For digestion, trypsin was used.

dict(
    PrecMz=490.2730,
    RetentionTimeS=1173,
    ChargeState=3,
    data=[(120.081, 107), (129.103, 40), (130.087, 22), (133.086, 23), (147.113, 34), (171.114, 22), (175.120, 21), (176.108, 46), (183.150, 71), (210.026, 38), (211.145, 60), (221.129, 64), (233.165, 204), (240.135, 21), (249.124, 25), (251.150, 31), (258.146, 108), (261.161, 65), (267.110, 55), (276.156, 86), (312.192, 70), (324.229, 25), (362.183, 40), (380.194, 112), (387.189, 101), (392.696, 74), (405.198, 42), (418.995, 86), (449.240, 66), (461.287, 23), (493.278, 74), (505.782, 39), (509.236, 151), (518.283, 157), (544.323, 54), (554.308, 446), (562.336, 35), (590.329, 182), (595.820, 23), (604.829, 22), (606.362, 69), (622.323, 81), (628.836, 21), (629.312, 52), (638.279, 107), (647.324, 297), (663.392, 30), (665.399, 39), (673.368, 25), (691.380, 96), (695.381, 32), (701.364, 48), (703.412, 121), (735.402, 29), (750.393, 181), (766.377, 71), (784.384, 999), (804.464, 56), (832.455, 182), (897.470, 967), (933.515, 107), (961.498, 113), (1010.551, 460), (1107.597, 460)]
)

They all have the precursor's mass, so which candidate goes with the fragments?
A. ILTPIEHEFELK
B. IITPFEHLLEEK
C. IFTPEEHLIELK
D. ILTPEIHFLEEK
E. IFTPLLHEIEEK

IFTPLLHEIEEK, choice E. Matched b and y ion counts: 3 for A, 6 for B, 7 for C, 6 for D and 15 for E.

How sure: high
Peak identities: 120.081 = Imm-F; 129.103 = y1-18; 130.087 = y1-17; 147.113 = y1; 183.150 = PL-28 internal; 211.145 = PL internal; 221.129 = FT-28 internal; 233.165 = a2; 249.124 = FT internal; 251.150 = LH internal; 258.146 = y2-18; 261.161 = b2; 267.110 = HE internal; 276.156 = y2; 312.192 = TPL internal; 324.229 = PLL internal; 362.183 = LHE-18 internal; 380.194 = LHE internal; 387.189 = y3-18; 392.696 = y6^2; 405.198 = y3; 449.240 = y7^2; 461.287 = PLLH internal; 493.278 = LLHE internal; 505.782 = y8^2; 509.236 = HEIE internal; 518.283 = y4; 554.308 = y9^2; 590.329 = PLLHE internal; 595.820 = y10-18^2; 604.829 = y10^2; 629.312 = y5-18; 647.324 = y5; 703.412 = PLLHEI internal; 766.377 = y6-18; 784.384 = y6; 897.470 = y7; 933.515 = b8-18; 1010.551 = y8; 1107.597 = y9